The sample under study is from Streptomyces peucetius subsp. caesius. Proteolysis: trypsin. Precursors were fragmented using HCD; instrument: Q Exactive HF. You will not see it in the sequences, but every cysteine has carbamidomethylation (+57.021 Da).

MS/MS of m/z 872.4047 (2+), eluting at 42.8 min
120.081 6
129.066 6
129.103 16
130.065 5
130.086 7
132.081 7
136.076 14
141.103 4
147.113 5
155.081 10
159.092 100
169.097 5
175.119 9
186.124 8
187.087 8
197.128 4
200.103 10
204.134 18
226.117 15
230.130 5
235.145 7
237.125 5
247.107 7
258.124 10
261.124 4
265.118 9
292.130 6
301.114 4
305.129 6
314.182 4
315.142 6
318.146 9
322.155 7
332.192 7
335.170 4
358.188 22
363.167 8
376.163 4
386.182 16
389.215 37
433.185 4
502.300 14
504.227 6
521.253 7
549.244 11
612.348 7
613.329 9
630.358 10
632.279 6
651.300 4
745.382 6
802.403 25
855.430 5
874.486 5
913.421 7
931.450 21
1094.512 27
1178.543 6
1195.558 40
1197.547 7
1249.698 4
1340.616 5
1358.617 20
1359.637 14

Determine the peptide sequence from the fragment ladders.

Precursor at m/z 872.4047 and 2+, hence neutral mass 1742.795 Da.

Starting from water plus a proton (19.018), the y series reads from the C-terminus:
y1 147.113: +128.095 = K
y2 204.134: +57.021 = G
y3 332.192: +128.058 = Q
y4 389.215: +57.023 = G
y5 502.300: +113.085 = L/I
y6 630.358: +128.058 = Q
y7 745.382: +115.024 = D
y8 802.403: +57.021 = G
y9 931.450: +129.047 = E
y10 1094.512: +163.062 = Y
y11 1195.558: +101.046 = T
y12 1358.617: +163.059 = Y
MH+ - last y ion: 385.19 = an open gap

b ladder (N-terminus first), start = proton (1.007):
b 129.066: +128.059 = possibly Q, or A + G (order not shown)
b 200.103: +71.037 = A
b 386.182: +186.079 = W
b 549.244: +163.062 = Y

Sequence with mass gaps: <128.059>AWYTYEGDQLGQGK. L = Leu or Ile.

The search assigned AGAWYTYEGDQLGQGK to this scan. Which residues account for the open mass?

Gap 128.059 -> AG (128.059)
Its calculated mass is 1742.790 Da, and the precursor gives 1742.795.

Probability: 99%
What each peak is:
* 129.066 = b2+
* 129.103 = y1-H2O+
* 130.086 = y1-NH3+
* 136.076 = imm. Y
* 147.113 = y1+
* 159.092 = imm. W
* 186.124 = y2-H2O+
* 200.103 = b3+
* 204.134 = y2+
* 230.130 = AW-CO internal
* 237.125 = YT-CO internal
* 247.107 = YT-H2O internal
* 258.124 = AW internal
* 265.118 = YT internal
* 301.114 = GDQ internal
* 314.182 = y3-H2O+
* 332.192 = y3+
* 358.188 = a4+
* 386.182 = b4+
* 389.215 = y4+
* 502.300 = y5+
* 521.253 = a5+
* 549.244 = b5+
* 613.329 = y6-NH3+
* 630.358 = y6+
* 632.279 = b6-H2O+
* 745.382 = y7+
* 802.403 = y8+
* 931.450 = y9+
* 1094.512 = y10+
* 1178.543 = y11-NH3+
* 1195.558 = y11+
* 1340.616 = y12-H2O+
* 1358.617 = y12+